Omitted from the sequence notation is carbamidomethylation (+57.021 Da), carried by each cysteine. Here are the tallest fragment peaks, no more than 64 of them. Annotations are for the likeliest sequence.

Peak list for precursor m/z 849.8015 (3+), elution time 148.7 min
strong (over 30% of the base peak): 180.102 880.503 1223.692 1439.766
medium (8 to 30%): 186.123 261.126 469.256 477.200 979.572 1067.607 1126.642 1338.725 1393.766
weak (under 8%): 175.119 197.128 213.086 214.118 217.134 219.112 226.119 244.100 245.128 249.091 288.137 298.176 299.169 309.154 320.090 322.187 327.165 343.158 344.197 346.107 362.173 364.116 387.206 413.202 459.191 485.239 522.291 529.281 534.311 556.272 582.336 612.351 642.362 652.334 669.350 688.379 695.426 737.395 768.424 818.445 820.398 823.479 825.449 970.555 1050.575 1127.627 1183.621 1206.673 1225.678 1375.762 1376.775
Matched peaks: 970.56 y9, 1067.61 y10, 534.31 y10 2+, 1225.68 y12, 1393.77 y14, 214.12 b2, 343.16 b3, 485.24 b5, 556.27 b6, 669.35 b7, 768.42 b8, 825.45 b9, 1050.58 y10-NH3, 1375.76 y14-H2O, 688.38 y14-H2O 2+, 652.33 b7-NH3, 186.12 a2, 1376.78 y14-H2O isotope
Call: NVEAAALVGMVVPAGTPPDVIATLNK 90%
Molecular formula: C113H191N29O35S
Theoretical neutral mass: 2546.3778 Da
Matched intensity: 16%
Bond coverage: 11 of 25
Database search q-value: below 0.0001
Organism: Cupriavidus metallidurans
Order not fixed by the main ion series: N1-V2, M10-V12, P13-A14, G15-T16, P18-K26
Probable second peptide in the scan: IM[+15.9949]TDPFVGQLIFFR [z=2] - 175.12 y1, 261.13 b2, 322.19 y2, 362.17 b3, 469.26 y3, 477.20 b4, 582.34 y4, 695.43 y5, 823.48 y6, 880.50 y7, 979.57 y8, 1126.64 y9, 1223.69 y10, 1338.73 y11, 1439.77 y12

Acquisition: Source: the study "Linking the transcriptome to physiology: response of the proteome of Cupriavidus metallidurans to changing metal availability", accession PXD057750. The sample analysed here came from Cupriavidus metallidurans CH34. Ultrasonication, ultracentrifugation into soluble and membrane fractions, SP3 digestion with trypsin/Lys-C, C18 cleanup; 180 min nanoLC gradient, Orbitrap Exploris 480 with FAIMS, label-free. Sample conditions: medium: Tris-buffered mineral salt medium with sodium gluconate. Digestion: trypsin. For these measurements the instrument was Orbitrap Exploris 480 and fragmentation was done by HCD.